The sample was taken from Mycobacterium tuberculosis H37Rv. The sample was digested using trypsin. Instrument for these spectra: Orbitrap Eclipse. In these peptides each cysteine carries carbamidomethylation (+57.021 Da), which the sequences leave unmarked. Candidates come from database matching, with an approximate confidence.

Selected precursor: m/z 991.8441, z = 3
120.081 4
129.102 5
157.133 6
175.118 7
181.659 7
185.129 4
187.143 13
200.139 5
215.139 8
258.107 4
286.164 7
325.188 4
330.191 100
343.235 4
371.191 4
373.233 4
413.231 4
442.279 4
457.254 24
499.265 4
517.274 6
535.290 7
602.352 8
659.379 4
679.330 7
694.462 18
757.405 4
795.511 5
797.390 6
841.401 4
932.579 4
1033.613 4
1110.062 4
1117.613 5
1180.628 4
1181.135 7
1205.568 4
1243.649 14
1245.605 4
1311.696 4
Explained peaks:
ion	m/z
y(1)	175.12
y(6)	694.46
y(7)	795.51
y(8)	932.58
y(9)	1033.61
y(11)	1311.70
b(2)	185.13
b(4)	371.19
y(13)-H2O²⁺	757.41
a(2)	157.13
Likeliest peptide: ALADANTVAVSMIGQGYYDTHTPPVLLR
Probability: 0.90
Intensity explained: 17%
Cleavages seen: 8 of 27
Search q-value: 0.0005
Species: Mycobacterium tuberculosis
Measured neutral mass: 2972.510 Da
Order taken from the database: A1-L2, A3-D4, A5-Y17, Y18-D19, P23-L27